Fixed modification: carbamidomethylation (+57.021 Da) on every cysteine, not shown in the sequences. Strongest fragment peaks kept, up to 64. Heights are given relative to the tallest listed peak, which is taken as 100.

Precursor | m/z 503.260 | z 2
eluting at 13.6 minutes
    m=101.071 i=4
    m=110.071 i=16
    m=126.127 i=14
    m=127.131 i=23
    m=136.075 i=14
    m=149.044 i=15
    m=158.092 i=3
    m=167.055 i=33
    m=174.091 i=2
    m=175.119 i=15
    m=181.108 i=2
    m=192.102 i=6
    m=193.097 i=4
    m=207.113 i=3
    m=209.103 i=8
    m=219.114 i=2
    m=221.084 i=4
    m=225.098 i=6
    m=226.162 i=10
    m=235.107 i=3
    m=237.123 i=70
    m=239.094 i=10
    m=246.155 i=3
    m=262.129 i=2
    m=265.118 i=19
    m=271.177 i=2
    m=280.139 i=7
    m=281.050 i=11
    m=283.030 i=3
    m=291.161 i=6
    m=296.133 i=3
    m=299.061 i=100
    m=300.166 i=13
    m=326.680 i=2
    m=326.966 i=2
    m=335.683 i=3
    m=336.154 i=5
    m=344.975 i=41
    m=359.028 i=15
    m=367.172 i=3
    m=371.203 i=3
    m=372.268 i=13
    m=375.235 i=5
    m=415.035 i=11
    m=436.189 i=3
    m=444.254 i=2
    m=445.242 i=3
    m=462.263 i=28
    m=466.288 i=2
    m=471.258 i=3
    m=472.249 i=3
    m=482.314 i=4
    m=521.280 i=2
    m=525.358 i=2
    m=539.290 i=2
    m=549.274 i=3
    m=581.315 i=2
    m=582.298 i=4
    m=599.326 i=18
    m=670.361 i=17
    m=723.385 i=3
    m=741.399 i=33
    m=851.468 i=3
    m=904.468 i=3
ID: TYAAHSSLR [confident, 99%]
Mods: none
Elemental formula: C43H68N14O14
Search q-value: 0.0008
From protein: O-methyltransferase family 2 (KCV87_04075, A0A1U9Y7P9)
Protein positions: 289-297
Organism: Actinosynnema pretiosum
Precursor neutral mass: 1004.505 Da
Order not fixed by the main ion series: S7-L8
Peak annotations: a2 at 237.123 | y7 at 741.399 | y4 at 462.263 | b2 at 265.118 | y5 at 599.326 | y6 at 670.361 | Imm-H at 110.071 | y1 at 175.119 | Imm-Y at 136.075 | y5++ at 300.166 | int AH at 209.103 | int AAH at 280.139 | int HS at 225.098 | y5-H2O++ at 291.161 | y3 at 375.235 | b3 at 336.154 | y5-NH3 at 582.298 | y1-NH3 at 158.092 | y7-H2O at 723.385 | int AAHS at 367.172 | y8 at 904.468 | int AHS at 296.133 | y4-NH3 at 445.242 | y6++ at 335.683 | int YA-CO at 207.113 | y7++ at 371.203 | int YA at 235.107 | y5-H2O at 581.315 | y6-H2O++ at 326.680 | int AH-CO at 181.108 | y4-H2O at 444.254 | y2-NH3 at 271.177

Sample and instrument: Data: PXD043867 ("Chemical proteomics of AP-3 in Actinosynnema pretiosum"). The sample originates from Actinosynnema pretiosum. Conditions of this sample: strain: ATCC 31280; material: mycelium cell lysate; genotype: wild type; extract: photoaffinity probe pull-down, streptavidin enrichment; tmt mix: dead-YNE control probe (126) and QG-YNE AP-3 probe (127). The peptides result from digestion with trypsin. Instrument = Orbitrap Fusion Lumos; fragmentation = HCD.